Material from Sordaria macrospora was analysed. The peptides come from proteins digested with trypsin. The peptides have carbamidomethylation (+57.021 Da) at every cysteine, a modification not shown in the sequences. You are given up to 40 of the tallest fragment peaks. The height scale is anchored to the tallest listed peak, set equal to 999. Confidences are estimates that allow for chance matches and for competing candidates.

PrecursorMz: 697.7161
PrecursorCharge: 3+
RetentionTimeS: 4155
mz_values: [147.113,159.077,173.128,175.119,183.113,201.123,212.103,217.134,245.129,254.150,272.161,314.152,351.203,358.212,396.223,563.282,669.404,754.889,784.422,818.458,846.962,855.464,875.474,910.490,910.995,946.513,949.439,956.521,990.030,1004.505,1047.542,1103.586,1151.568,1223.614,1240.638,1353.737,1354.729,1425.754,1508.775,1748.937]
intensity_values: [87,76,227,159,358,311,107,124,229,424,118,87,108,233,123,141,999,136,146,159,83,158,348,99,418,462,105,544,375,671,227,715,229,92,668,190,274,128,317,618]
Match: LSAAGGPLALHFTADGPGGIIR (near certain)
PTMs: none
Chemical formula: C94H151N27O27
Explained intensity: 57%
Bonds covered: 11 of 21
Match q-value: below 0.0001
Source protein: HECT-type E3 ubiquitin transferase (SMACR_06263, A0A8S8ZDN5)
Protein positions: 2662-2683
Precursor neutral mass: 2090.126 Da
Order taken from the database: L1-S2, G5-A9, G16-I21
What each peak is: {"internal SA": 159.077, "a2": 173.128, "y1": 175.119, "b2-18": 183.113, "b2": 201.123, "internal GGP": 212.103, "b3-18": 254.150, "b3": 272.161, "y7": 669.404, "y8": 784.422, "y9": 855.464, "y19(2+)": 910.490, "y10": 956.521, "y11": 1103.586, "y12-17": 1223.614, "y12": 1240.638, "y13": 1353.737, "y13 iso1": 1354.729, "y18": 1748.937}